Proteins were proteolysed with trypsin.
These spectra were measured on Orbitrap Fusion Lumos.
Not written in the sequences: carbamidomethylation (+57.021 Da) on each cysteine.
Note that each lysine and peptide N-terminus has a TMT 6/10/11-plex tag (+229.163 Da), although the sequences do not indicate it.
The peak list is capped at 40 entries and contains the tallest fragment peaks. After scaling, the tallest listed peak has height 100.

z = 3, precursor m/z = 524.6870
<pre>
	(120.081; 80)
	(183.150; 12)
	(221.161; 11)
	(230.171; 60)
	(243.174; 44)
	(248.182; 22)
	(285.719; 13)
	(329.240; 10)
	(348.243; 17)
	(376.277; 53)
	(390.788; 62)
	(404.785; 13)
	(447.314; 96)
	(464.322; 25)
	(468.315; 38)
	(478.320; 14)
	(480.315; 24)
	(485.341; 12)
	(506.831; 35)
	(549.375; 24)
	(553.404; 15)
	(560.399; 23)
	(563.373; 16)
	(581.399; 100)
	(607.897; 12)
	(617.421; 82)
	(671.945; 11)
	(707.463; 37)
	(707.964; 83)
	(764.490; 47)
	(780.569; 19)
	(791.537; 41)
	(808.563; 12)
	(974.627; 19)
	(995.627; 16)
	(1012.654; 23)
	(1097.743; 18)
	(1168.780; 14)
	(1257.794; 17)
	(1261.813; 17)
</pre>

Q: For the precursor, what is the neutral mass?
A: 1571.039 Da, calculated as (m/z − 1.00728) × 3.

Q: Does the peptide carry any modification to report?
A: No, none.

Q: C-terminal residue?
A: K, lysine.

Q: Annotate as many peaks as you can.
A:
F immonium 120.081
tag ion 230.171
b2++ 243.174
b1+ 329.240
b4++ 348.243
y1+ 376.277
b5++ 404.785
y2+ 447.314
b2-NH3+ 468.315
b6++ 478.320
b2+ 485.341
b7++ 506.831
y3+ 560.399
b8++ 563.373
b3-NH3+ 581.399
y4+ 617.421
y5+ 764.490
a5+ 780.569
b5-NH3+ 791.537
b5+ 808.563
y7+ 974.627
b7-NH3+ 995.627
b7+ 1012.654

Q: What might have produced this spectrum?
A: VRLPLFGLAK - 0.99